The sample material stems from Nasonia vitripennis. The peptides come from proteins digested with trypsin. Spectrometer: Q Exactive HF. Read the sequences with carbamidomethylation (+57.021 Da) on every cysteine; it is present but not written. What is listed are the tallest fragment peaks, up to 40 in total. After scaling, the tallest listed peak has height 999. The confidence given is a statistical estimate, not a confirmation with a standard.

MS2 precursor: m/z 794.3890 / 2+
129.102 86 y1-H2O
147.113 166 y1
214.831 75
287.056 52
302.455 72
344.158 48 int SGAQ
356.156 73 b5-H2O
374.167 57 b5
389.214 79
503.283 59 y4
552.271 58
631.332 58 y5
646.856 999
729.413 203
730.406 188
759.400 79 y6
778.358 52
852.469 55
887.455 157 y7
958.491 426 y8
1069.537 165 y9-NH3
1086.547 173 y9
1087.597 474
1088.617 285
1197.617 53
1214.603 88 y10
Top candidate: SASGAQQAQQQQEVK (firm)
Modified residues: none | Molecular formula: C63H106N22O26 | Theoretical neutral mass: 1586.7649 Da | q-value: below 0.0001 | Observed mass: 1586.763 Da